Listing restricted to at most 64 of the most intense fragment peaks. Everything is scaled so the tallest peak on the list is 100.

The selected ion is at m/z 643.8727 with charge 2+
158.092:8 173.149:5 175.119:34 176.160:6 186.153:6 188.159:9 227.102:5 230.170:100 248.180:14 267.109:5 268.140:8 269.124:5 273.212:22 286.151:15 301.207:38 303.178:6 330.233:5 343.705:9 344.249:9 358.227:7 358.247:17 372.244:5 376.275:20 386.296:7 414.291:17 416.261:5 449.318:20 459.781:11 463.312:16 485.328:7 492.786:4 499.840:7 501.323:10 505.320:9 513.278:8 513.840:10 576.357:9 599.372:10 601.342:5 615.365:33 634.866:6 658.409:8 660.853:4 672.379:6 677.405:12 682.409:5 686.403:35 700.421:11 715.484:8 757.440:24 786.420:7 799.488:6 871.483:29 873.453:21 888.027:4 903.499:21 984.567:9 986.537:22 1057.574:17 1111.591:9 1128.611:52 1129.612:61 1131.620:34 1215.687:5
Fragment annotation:
| m/z | ion |
|---|---|
| 230.170 | tag ion |
| 301.207 | b(1) |
| 686.403 | b(5) |
| 175.119 | y(1) |
| 615.365 | b(4) |
| 871.483 | b(7) |
| 757.440 | b(6) |
| 986.537 | y(9) |
| 273.212 | a(1) |
| 873.453 | y(8) |
| 414.291 | b(2) |
| 286.151 | y(2)-NH3 |
| 501.323 | b(3) |
| 984.567 | b(8) |
| 158.092 | y(1)-NH3 |
| 513.278 | y(4)-NH3 |
| 658.409 | a(5) |
| 386.296 | a(2) |
| 786.420 | y(7) |
| 672.379 | y(6) |
| 634.866 | parent-H2O²⁺ |
| 303.178 | y(2) |
| 416.261 | y(3) |
| 601.342 | y(5) |
Peptide call: (tmt)-ALSNAANLQR
Confidence in the match: 99%
Chemical formula: C51[13C]4H96N17[15N]O17 | Precursor error: +0.2 ppm | Intensity explained: 49% | Source protein: Spectrin alpha chain, erythrocytic 1 (SPTA1, P02549) | Measured neutral mass: 1285.731 Da

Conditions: The origin of the sample is Homo sapiens. Recorded for this sample: material: lung tissue; clinical group: never-smoker lung adenocarcinoma without EGFR or ALK alteration; extract: tryptic peptides, high-pH reversed-phase fraction, global proteome; fraction: 23. The proteins underwent trypsin digestion. The spectra come from Q Exactive, and fragmentation was by HCD.